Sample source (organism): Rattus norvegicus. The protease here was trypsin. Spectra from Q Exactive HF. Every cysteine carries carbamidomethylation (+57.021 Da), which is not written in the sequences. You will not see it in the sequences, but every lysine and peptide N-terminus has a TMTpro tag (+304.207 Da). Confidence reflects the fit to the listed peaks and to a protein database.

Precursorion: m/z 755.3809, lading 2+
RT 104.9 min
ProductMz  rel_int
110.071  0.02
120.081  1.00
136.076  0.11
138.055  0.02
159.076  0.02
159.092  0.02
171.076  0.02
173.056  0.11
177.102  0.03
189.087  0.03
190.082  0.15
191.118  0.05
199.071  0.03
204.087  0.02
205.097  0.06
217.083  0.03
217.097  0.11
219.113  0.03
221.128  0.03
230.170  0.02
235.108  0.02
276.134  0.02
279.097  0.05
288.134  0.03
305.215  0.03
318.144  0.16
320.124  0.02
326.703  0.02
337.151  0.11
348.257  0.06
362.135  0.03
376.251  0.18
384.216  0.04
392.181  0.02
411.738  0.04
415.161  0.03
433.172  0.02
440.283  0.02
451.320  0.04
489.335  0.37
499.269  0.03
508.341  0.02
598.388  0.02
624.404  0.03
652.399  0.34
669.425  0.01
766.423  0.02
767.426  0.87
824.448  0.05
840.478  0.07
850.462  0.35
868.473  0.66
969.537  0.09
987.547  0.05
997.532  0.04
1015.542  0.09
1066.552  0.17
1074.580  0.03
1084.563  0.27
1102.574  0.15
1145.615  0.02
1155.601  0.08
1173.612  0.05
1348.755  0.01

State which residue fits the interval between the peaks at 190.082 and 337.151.
Gap 147.069: phenylalanine (F), residue mass 147.068.

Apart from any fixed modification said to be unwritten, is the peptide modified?
Negative.

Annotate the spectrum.
mz,ion
190.082,y(2) +GN
337.151,y(3) +F
376.251,b(1) +A
489.335,b(2) +L
652.399,b(3) +Y
767.426,b(4) +D
868.473,b(5) +T
1015.542,b(6) +F
1102.574,b(7) +S
1173.612,b(8) +A
173.056,y(2)-NH3
320.124,y(3)-NH3
850.462,b(5)-H2O
997.532,b(6)-H2O
1084.563,b(7)-H2O
1155.601,b(8)-H2O
348.257,a(1)
624.404,a(3)
840.478,a(5)
987.547,a(6)
1074.580,a(7)
1145.615,a(8)
159.076,int. SA
177.102,int. FG-CO
189.087,int. DT-CO
191.118,int. AF-CO
199.071,int. DT-H2O
205.097,int. FG
217.083,int. DT
217.097,int. FS-H2O
219.113,int. AF
235.108,int. FS
276.134,int. AFG
279.097,int. YD
392.181,int. LYD
120.081,imm(F)
136.076,imm(Y)
305.215,tag ion

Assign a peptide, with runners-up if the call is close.
ALYDTFSAFGN (confidence 0.99)

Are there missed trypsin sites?
No missed sites.

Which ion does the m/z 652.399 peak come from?
For m/z 652.399, the assignment is b(3): the first 3 residues (ALY), charge 1+.

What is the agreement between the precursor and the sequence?
The calculated m/z equals 755.3809; accordingly, the error equals 0.0 ppm.